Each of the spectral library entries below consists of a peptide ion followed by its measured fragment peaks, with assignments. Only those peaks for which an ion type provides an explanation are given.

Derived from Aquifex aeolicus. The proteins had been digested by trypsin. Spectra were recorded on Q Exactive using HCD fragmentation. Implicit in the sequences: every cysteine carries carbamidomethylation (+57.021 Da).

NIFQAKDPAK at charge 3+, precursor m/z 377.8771
Mz:158.105, rel_int:6, id:y3++;
Mz:169.097, rel_int:8, id:int. PA;
Mz:200.140, rel_int:67, id:a2;
Mz:213.087, rel_int:3, id:int. DP;
Mz:218.150, rel_int:15, id:y2;
Mz:228.134, rel_int:7, id:b2;
Mz:276.134, rel_int:18, id:int. FQ;
Mz:279.666, rel_int:3, id:y5++;
Mz:297.193, rel_int:3, id:y3-H2O;
Mz:315.203, rel_int:100, id:y3;
Mz:347.172, rel_int:5, id:int. FQA;
Mz:370.210, rel_int:17, id:y7-H2O++;
Mz:370.702, rel_int:30, id:y7-NH3++;
Mz:430.230, rel_int:13, id:y4;
Mz:443.224, rel_int:11, id:int. QAKD;
Mz:444.233, rel_int:3, id:y8-NH3++;
Mz:452.748, rel_int:37, id:y8++;
Mz:558.325, rel_int:7, id:y5;
Mz:629.363, rel_int:36, id:y6;
Mz:739.408, rel_int:3, id:y7-H2O;
Mz:740.389, rel_int:7, id:y7-NH3;
Mz:757.418, rel_int:7, id:y7
Certainty: 0.99

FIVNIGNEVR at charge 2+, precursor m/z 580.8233
Mz:175.118, rel_int:22, id:y1;
Mz:233.165, rel_int:89, id:a2;
Mz:261.159, rel_int:54, id:b2;
Mz:274.187, rel_int:11, id:y2;
Mz:574.296, rel_int:63, id:y5;
Mz:687.380, rel_int:26, id:y6;
Mz:801.429, rel_int:100, id:y7;
Mz:900.490, rel_int:92, id:y8
Certainty: 0.99

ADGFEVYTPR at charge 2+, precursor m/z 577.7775
Mz:159.076, rel_int:12, id:a2;
Mz:175.119, rel_int:6, id:y1;
Mz:177.102, rel_int:24, id:int. GF-CO;
Mz:187.071, rel_int:23, id:b2;
Mz:201.123, rel_int:2, id:int. EV-CO;
Mz:205.097, rel_int:13, id:int. GF;
Mz:226.082, rel_int:2, id:b3-H2O;
Mz:229.118, rel_int:2, id:int. EV;
Mz:244.093, rel_int:24, id:b3;
Mz:249.124, rel_int:4, id:int. FE-CO;
Mz:255.145, rel_int:10, id:y2-NH3;
Mz:272.171, rel_int:20, id:y2;
Mz:277.118, rel_int:7, id:int. FE;
Mz:320.123, rel_int:6, id:int. DGF;
Mz:334.139, rel_int:8, id:int. GFE;
Mz:356.193, rel_int:2, id:y3-NH3;
Mz:363.166, rel_int:19, id:a4;
Mz:373.219, rel_int:19, id:y3;
Mz:391.160, rel_int:4, id:b4;
Mz:433.207, rel_int:2, id:int. GFEV;
Mz:449.165, rel_int:5, id:int. DGFE;
Mz:502.192, rel_int:3, id:b5-H2O;
Mz:518.272, rel_int:7, id:y4-H2O;
Mz:536.282, rel_int:71, id:y4;
Mz:568.770, rel_int:2, id:parent-H2O++;
Mz:617.338, rel_int:2, id:y5-H2O;
Mz:635.351, rel_int:76, id:y5;
Mz:746.384, rel_int:11, id:y6-H2O;
Mz:764.393, rel_int:100, id:y6;
Mz:911.461, rel_int:11, id:y7;
Mz:968.481, rel_int:31, id:y8;
Mz:1083.508, rel_int:7, id:y9
Certainty: 0.99

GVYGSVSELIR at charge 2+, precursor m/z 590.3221
Mz:157.097, rel_int:15, id:b2;
Mz:158.093, rel_int:7, id:y1-NH3;
Mz:175.119, rel_int:28, id:y1;
Mz:187.108, rel_int:9, id:int. SV;
Mz:221.091, rel_int:20, id:int. YG;
Mz:393.227, rel_int:9, id:y7-H2O++;
Mz:530.330, rel_int:13, id:y4;
Mz:617.362, rel_int:63, id:y5;
Mz:716.432, rel_int:33, id:y6;
Mz:803.466, rel_int:43, id:y7;
Mz:860.483, rel_int:100, id:y8;
Mz:1023.538, rel_int:47, id:y9
Certainty: 0.99

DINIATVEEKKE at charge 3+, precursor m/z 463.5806
Mz:157.133, rel_int:3, id:int. IA-CO;
Mz:173.092, rel_int:3, id:int. AT;
Mz:185.128, rel_int:3, id:int. IA;
Mz:200.139, rel_int:44, id:int. IN-CO;
Mz:201.124, rel_int:100, id:a2;
Mz:211.107, rel_int:2, id:b2-H2O;
Mz:228.134, rel_int:15, id:int. IN;
Mz:229.118, rel_int:9, id:b2;
Mz:258.145, rel_int:2, id:y2-H2O;
Mz:259.093, rel_int:3, id:int. EE;
Mz:276.156, rel_int:6, id:y2;
Mz:299.172, rel_int:5, id:int. NIA;
Mz:343.162, rel_int:5, id:b3;
Mz:381.207, rel_int:3, id:y6++;
Mz:404.250, rel_int:7, id:y3;
Mz:431.728, rel_int:7, id:y7++;
Mz:458.243, rel_int:3, id:y8-H2O++;
Mz:467.248, rel_int:12, id:y8++;
Mz:515.284, rel_int:6, id:y4-H2O;
Mz:523.790, rel_int:3, id:y9++;
Mz:533.293, rel_int:6, id:y4;
Mz:572.294, rel_int:3, id:y10-NH3++;
Mz:580.812, rel_int:6, id:y10++;
Mz:644.329, rel_int:5, id:y5-H2O;
Mz:662.335, rel_int:11, id:y5;
Mz:761.406, rel_int:8, id:y6;
Mz:862.452, rel_int:15, id:y7;
Mz:915.478, rel_int:4, id:y8-H2O;
Mz:933.488, rel_int:26, id:y8
Certainty: 0.99